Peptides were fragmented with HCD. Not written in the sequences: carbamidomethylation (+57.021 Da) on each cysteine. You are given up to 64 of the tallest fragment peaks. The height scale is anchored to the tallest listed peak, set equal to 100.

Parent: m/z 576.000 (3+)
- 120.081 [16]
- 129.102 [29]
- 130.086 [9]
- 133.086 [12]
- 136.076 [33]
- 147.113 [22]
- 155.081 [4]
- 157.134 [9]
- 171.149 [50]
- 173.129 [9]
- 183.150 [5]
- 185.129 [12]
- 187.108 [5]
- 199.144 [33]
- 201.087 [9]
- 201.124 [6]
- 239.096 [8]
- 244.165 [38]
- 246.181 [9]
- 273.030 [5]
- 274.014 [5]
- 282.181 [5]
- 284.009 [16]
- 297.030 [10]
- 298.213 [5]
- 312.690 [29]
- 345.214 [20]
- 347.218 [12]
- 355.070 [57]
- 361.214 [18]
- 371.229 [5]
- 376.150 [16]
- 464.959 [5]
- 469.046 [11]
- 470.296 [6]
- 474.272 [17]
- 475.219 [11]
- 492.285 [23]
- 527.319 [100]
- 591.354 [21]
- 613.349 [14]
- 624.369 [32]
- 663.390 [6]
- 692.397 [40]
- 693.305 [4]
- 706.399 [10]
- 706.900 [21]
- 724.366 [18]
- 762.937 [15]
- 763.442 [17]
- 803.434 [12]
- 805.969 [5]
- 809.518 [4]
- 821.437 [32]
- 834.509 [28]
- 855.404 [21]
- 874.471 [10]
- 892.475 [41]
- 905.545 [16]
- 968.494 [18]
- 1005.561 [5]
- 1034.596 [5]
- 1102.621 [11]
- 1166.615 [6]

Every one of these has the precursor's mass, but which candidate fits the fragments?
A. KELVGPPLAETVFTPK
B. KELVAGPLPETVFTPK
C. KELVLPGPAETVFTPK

The answer is A, KELVGPPLAETVFTPK. The b and y ions that match come to 19 for A, 11 for B and 13 for C.

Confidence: almost certain, 99%
What each peak is: imm(F) at 120.08; y1-H2O at 129.10; y1-NH3 at 130.09; y1 at 147.11; internal GP at 155.08; internal LA-CO at 157.13; internal TV-CO at 173.13; internal LA at 185.13; internal AE at 201.09; internal TV at 201.12; y2 at 244.17; internal PLA at 282.18; b6++ at 312.69; y3 at 345.21; b7++ at 361.21; b3 at 371.23; b4 at 470.30; y4-H2O at 474.27; y4 at 492.29; b5 at 527.32; y5 at 591.35; b6 at 624.37; y6 at 692.40; y7-H2O at 803.43; y7 at 821.44; b8 at 834.51; y8-H2O at 874.47; y8 at 892.48; b9 at 905.55; y9 at 1005.56; b10 at 1034.60; y10 at 1102.62